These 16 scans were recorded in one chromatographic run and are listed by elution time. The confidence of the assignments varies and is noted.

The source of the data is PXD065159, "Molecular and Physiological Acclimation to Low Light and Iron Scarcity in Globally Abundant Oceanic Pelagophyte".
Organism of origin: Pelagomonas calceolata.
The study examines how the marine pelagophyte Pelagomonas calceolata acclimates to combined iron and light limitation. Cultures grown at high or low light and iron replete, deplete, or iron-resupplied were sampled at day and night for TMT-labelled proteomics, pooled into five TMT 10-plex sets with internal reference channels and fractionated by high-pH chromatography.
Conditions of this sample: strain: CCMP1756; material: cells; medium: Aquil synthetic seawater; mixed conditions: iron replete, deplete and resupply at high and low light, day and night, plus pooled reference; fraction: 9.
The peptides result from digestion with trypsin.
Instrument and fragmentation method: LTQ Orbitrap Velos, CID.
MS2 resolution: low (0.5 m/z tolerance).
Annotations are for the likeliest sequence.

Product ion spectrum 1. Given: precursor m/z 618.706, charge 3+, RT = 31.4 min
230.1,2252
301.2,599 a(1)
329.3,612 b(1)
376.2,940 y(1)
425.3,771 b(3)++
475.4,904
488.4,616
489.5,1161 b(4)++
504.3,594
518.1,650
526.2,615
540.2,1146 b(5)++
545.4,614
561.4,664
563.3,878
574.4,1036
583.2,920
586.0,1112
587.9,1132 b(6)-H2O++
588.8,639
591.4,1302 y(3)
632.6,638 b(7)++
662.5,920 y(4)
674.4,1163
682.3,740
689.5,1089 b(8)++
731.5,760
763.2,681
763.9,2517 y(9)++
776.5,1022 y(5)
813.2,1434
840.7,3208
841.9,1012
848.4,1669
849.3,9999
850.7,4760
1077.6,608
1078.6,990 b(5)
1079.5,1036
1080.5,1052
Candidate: [+229.1629]-VYK[+229.1629]QTNANTK[+229.1629], almost certain
Modified residues: a TMT 6/10/11-plex tag on the N-terminus, a TMT 6/10/11-plex tag on K3 and a TMT 6/10/11-plex tag on K10
Intensity explained: 27%
Bonds covered: 8 of 9
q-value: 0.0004

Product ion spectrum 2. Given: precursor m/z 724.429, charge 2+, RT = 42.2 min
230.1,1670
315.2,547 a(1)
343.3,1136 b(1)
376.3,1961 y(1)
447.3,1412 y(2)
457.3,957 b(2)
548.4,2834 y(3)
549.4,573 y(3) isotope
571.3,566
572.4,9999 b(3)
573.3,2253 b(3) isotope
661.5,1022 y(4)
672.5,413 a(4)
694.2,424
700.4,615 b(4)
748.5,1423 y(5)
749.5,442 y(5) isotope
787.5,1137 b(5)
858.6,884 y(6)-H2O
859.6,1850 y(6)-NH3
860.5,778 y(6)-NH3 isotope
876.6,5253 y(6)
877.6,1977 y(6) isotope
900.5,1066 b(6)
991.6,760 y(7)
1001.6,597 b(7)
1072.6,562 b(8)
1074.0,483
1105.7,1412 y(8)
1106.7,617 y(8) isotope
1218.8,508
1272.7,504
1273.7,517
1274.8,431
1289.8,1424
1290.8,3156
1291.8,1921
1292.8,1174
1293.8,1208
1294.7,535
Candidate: [+229.1629]-LNDQSITAK[+229.1629], almost certain
Modified residues: a TMT 6/10/11-plex tag on the N-terminus and a TMT 6/10/11-plex tag on K9
Intensity explained: 75%
Bonds covered: 8 of 8
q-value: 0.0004

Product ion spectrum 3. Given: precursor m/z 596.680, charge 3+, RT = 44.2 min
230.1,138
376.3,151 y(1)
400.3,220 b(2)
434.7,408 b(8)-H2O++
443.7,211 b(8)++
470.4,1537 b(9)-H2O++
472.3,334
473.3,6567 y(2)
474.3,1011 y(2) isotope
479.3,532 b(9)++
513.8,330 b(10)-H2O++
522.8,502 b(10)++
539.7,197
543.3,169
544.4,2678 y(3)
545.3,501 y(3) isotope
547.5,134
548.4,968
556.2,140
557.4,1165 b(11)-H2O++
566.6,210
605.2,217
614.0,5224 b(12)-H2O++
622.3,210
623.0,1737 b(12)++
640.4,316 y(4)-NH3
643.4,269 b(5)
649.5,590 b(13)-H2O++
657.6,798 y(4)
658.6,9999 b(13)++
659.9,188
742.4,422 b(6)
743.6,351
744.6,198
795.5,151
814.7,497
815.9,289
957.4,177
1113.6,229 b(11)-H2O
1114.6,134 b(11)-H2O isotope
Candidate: [+229.1629]-AVGGEVGSASSLAPK[+229.1629], almost certain
Modified residues: a TMT 6/10/11-plex tag on the N-terminus and a TMT 6/10/11-plex tag on K15
Intensity explained: 89%
Bonds covered: 10 of 14
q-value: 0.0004

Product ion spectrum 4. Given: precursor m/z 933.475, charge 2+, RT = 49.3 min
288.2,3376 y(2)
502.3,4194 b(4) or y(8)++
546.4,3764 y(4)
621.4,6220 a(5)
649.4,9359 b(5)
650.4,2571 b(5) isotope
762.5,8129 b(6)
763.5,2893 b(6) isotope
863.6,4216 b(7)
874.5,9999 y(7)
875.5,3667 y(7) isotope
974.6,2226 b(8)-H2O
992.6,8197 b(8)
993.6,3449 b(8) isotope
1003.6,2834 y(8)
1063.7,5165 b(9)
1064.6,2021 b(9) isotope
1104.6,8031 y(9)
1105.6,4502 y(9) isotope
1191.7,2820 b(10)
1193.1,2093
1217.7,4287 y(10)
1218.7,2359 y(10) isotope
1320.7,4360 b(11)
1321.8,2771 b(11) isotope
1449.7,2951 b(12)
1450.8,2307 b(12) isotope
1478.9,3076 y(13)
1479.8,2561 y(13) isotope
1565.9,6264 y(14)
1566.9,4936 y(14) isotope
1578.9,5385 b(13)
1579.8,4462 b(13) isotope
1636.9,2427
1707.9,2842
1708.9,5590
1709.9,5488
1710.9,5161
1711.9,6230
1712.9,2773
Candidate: [+229.1629]-ASGGFITEAQEEEIR, almost certain
Modified residues: a TMT 6/10/11-plex tag on the N-terminus
Intensity explained: 81%
Bonds covered: 11 of 14
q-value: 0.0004

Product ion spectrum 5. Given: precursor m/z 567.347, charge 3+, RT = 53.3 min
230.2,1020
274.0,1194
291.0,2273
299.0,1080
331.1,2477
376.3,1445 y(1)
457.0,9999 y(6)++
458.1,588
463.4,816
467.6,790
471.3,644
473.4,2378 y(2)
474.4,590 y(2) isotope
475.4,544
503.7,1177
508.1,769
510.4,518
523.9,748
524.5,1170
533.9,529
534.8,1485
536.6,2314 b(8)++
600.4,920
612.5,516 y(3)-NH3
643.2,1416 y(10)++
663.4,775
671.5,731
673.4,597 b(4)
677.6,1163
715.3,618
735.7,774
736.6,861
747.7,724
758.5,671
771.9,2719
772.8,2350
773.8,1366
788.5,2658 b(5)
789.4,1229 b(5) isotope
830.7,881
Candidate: [+229.1629]-WSAVDGIIRPK[+229.1629], almost certain
Modified residues: a TMT 6/10/11-plex tag on the N-terminus and a TMT 6/10/11-plex tag on K11
Intensity explained: 42%
Bonds covered: 6 of 10
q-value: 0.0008

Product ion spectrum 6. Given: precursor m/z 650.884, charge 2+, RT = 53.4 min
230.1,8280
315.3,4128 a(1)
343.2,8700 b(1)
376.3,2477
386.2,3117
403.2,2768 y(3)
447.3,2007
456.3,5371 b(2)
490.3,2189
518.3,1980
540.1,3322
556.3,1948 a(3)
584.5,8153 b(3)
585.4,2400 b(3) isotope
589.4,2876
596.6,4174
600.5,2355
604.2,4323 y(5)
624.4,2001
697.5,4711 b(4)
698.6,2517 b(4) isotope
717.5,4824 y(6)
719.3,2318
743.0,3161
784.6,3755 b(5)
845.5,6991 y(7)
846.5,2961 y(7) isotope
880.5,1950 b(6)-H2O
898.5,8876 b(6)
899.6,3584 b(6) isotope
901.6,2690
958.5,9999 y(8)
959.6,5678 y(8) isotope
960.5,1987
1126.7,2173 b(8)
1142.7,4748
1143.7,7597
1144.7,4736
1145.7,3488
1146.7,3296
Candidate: [+229.1629]-IIQLSNPMR, almost certain
Modified residues: a TMT 6/10/11-plex tag on the N-terminus
Intensity explained: 58%
Bonds covered: 7 of 8
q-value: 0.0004

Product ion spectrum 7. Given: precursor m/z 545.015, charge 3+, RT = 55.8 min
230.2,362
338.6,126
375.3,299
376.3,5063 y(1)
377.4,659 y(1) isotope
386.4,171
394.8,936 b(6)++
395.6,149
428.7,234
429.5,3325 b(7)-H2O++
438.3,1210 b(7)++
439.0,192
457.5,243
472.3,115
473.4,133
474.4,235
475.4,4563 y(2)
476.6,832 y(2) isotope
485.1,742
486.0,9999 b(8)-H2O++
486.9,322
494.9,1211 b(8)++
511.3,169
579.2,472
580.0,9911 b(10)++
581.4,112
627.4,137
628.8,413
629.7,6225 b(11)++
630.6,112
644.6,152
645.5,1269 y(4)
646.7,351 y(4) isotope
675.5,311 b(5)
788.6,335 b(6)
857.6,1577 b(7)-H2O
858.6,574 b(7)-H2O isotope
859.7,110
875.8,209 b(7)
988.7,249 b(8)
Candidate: [+229.1629]-TTTAALSLVAVK[+229.1629], almost certain
Modified residues: a TMT 6/10/11-plex tag on the N-terminus and a TMT 6/10/11-plex tag on K12
Intensity explained: 91%
Bonds covered: 6 of 11
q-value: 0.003

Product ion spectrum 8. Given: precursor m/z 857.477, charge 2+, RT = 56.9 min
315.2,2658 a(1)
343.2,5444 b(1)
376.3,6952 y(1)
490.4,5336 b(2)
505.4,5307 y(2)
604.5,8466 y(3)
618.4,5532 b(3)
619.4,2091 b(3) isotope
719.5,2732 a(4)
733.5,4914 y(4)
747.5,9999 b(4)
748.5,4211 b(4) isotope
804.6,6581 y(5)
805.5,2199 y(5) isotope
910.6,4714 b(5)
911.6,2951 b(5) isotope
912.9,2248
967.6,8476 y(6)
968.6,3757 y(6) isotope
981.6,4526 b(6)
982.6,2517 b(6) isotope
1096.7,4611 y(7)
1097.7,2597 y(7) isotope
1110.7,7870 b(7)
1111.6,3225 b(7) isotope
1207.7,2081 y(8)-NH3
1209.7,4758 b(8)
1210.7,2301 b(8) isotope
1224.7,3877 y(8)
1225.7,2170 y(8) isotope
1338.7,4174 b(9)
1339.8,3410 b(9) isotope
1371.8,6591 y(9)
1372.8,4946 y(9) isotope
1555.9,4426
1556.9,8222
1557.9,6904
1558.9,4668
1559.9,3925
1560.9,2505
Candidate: [+229.1629]-LFQEYAEVEK[+229.1629], almost certain
Modified residues: a TMT 6/10/11-plex tag on the N-terminus and a TMT 6/10/11-plex tag on K10
Intensity explained: 82%
Bonds covered: 9 of 9
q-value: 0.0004

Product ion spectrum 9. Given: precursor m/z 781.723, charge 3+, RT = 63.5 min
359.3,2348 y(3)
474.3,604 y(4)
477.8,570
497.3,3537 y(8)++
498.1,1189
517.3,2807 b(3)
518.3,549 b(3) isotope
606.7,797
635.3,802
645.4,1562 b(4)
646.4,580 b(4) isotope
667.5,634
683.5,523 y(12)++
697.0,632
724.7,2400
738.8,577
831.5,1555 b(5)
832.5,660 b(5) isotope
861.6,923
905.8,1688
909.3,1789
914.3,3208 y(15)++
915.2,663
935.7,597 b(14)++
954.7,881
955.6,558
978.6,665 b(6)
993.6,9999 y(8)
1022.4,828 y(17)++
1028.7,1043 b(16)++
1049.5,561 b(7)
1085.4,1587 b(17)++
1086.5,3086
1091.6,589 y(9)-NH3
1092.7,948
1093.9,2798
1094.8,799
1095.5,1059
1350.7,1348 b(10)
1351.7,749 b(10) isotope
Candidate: [+229.1629]-ATDQWFASVDSFREDALR, almost certain
Modified residues: a TMT 6/10/11-plex tag on the N-terminus
Intensity explained: 61%
Bonds covered: 11 of 17
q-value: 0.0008

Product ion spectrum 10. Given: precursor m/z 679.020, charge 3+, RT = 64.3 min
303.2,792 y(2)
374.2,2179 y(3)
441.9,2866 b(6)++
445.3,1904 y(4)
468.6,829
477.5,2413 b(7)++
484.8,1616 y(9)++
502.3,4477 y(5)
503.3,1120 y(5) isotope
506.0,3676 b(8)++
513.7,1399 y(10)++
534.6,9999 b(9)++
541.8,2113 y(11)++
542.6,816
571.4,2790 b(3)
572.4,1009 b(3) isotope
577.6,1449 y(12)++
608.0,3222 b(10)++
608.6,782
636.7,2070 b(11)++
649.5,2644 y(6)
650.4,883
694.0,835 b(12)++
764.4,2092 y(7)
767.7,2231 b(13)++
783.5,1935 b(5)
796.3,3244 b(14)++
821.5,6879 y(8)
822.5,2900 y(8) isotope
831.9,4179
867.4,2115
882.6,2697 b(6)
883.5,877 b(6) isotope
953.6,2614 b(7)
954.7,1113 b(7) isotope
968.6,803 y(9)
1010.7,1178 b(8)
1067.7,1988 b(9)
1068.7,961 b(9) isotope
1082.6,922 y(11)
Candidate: [+229.1629]-IEVPDVAGGFGDFGAAQR, almost certain
Modified residues: a TMT 6/10/11-plex tag on the N-terminus
Intensity explained: 89%
Bonds covered: 13 of 17
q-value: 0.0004

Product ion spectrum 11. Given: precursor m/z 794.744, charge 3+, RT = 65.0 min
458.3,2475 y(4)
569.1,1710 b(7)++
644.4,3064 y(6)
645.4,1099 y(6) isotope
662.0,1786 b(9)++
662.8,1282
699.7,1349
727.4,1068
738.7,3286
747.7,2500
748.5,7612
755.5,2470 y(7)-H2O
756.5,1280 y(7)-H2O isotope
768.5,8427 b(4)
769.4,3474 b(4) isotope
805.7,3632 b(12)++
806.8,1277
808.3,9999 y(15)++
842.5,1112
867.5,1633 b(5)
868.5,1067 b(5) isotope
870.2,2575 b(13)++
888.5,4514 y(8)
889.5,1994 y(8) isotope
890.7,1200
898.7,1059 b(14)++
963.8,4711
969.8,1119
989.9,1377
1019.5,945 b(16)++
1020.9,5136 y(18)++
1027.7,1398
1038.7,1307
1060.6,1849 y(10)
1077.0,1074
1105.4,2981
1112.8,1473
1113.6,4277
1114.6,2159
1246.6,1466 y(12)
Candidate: [+229.1629]-IYFDVLRGEGDDEGELLGR, almost certain
Modified residues: a TMT 6/10/11-plex tag on the N-terminus
Intensity explained: 59%
Bonds covered: 11 of 18
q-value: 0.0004

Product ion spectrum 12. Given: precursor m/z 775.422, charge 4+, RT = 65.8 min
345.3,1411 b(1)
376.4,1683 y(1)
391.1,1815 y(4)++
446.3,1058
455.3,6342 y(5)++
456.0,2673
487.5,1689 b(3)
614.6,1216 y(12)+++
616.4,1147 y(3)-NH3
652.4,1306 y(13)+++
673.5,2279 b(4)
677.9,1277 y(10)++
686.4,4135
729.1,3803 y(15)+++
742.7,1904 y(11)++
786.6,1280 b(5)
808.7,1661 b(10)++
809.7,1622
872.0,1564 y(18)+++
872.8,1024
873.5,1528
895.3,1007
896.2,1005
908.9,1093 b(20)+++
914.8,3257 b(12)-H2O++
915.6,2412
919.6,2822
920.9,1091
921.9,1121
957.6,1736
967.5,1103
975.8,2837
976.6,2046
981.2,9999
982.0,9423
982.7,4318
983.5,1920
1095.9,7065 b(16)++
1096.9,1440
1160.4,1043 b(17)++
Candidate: [+229.1629]-DAAWLEETLK[+229.1629]ETAASDEFTRK[+229.1629], almost certain
Modified residues: a TMT 6/10/11-plex tag on the N-terminus, a TMT 6/10/11-plex tag on K10 and a TMT 6/10/11-plex tag on K21
Intensity explained: 43%
Bonds covered: 12 of 20
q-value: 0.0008

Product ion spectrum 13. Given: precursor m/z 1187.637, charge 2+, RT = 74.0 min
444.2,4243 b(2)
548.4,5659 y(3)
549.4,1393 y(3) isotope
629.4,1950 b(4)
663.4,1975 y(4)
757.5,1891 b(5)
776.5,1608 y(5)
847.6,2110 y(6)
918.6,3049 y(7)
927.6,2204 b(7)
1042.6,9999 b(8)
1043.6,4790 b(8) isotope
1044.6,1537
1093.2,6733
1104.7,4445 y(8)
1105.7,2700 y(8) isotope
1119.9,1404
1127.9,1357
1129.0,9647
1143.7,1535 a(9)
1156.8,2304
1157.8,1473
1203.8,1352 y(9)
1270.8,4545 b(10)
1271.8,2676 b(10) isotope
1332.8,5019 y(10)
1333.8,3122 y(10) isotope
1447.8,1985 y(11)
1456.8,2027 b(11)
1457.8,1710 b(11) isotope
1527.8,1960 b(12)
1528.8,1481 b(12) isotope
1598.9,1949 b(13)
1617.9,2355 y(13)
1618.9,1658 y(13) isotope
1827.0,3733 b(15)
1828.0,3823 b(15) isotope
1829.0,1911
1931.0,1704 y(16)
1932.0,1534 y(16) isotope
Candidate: [+229.1629]-VDANQGLDEVWAAIDK[+229.1629]AT, almost certain
Modified residues: a TMT 6/10/11-plex tag on the N-terminus and a TMT 6/10/11-plex tag on K16
Intensity explained: 78%
Bonds covered: 12 of 17
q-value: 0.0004

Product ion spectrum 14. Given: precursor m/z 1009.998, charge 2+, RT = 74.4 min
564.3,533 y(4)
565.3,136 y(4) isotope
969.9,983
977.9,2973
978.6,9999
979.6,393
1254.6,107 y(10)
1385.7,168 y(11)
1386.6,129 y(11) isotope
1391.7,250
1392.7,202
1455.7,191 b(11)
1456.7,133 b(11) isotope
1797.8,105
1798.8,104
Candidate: [+229.1629]-GM[+15.9949]SIMNSFINDIFER, about even / [+229.1629]-GMSIM[+15.9949]NSFINDIFER, less likely
Positional isomers that this scan does not fully resolve.

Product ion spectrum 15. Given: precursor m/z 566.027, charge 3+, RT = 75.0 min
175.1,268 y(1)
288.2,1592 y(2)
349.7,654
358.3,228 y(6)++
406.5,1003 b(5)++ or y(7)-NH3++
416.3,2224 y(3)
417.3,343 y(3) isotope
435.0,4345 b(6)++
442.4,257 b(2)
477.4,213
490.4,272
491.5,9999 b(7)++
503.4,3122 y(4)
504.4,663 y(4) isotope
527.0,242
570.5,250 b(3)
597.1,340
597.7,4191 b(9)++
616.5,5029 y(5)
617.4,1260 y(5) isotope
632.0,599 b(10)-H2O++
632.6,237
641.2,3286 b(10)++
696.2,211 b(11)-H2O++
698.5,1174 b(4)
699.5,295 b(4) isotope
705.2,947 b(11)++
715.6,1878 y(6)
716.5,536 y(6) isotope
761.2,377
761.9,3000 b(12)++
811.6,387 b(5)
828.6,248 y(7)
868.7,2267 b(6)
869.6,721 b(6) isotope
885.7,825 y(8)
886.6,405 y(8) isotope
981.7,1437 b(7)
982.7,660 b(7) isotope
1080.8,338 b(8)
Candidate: [+229.1629]-VLQQLGLVISQIR, almost certain
Modified residues: a TMT 6/10/11-plex tag on the N-terminus
Intensity explained: 96%
Bonds covered: 11 of 12
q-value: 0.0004

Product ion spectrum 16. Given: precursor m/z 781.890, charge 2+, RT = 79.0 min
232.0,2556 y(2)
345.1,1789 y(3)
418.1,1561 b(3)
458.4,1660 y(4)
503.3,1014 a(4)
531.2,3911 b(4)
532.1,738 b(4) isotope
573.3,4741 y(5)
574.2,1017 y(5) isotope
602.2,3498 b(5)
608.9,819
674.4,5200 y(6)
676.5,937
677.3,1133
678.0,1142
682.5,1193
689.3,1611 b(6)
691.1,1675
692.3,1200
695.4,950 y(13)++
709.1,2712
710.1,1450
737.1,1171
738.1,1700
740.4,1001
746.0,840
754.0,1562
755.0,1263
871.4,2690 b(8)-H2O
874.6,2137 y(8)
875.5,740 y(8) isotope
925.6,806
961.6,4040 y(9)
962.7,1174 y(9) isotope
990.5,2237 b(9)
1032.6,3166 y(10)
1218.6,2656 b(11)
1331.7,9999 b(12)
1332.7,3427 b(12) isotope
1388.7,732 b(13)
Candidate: [+42.0106]-MEDIASSITDLIGR, almost certain
Modified residues: acetylation on the N-terminus
Intensity explained: 75%
Bonds covered: 11 of 13
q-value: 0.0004